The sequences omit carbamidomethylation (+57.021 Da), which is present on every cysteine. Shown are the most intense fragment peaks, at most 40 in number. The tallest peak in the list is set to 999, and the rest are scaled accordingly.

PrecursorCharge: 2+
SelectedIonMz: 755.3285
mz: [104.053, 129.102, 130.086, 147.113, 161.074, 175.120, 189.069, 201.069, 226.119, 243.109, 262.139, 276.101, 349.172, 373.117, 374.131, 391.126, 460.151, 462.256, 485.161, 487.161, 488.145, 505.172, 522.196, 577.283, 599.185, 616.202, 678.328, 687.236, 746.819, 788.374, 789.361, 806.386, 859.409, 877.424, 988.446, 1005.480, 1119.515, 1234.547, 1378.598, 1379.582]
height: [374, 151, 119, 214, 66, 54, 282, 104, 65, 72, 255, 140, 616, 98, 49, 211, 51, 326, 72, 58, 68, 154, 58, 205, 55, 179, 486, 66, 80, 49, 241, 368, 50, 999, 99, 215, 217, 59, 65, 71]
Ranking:
* MGSDNQAQTDLSDK | 99%
Error: +0.8 ppm; Share of listed intensity explained: 93%; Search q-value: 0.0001; Protein match: Uncharacterized protein tnxba isoform X1 (tnxba, A0AC58HJB9); Position in protein: 1540-1553; Residues whose order the peaks leave open: none
Matched peaks:
ion	m/z
M immonium	104.053
y1-H2O	129.102
y1-NH3	130.086
y1	147.113
a2	161.074
b2	189.069
internal NQ	243.109
y2	262.139
b3	276.101
y3	349.172
b4-H2O	373.117
internal GSDN	374.131
b4	391.126
y4	462.256
b5-H2O	487.161
b5-NH3	488.145
b5	505.172
y5	577.283
b6-NH3	616.202
y6	678.328
b7-NH3	687.236
p-NH3²⁺	746.819
y7-H2O	788.374
y7-NH3	789.361
y7	806.386
y8-H2O	859.409
y8	877.424
y9-NH3	988.446
y9	1005.480
y10	1119.515
y11	1234.547
y13	1378.598

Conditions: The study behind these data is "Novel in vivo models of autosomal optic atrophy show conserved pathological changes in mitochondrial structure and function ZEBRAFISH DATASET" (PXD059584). The sample originates from Danio rerio. Sample details: material: larval heads. Proteins were proteolysed with trypsin. Run on Q Exactive. These are deconvoluted peaks, so an ion of higher charge, the precursor included, can appear at its 1+ m/z.